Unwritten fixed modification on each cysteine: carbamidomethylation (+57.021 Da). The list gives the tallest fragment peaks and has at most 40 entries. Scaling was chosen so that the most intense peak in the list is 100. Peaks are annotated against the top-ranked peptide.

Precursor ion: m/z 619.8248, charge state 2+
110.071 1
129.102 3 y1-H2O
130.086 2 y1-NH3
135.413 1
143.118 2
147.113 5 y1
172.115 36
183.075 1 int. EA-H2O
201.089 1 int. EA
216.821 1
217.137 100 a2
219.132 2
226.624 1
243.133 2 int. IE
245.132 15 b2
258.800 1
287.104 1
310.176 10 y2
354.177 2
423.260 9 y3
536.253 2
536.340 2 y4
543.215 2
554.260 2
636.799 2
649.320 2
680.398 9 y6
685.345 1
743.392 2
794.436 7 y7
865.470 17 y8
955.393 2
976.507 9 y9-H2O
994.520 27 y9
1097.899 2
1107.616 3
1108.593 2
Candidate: MIEANGSILYK (confidence 0.99)
Modifications: none; Molecular formula: C55H91N13O17S; Monoisotopic mass: 1237.6377 Da; Precursor error: -2.1 ppm; Explained intensity: 76%; Cleavages seen: 8 of 10; Protein match: Bone morphogenetic protein 15 (BMP15, O95972); Protein positions: 369-379; Species: Homo sapiens; Order not shown by the fragments: M1-I2, G6-S7

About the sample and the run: This sample is of Homo sapiens origin. Peptides were fragmented with HCD.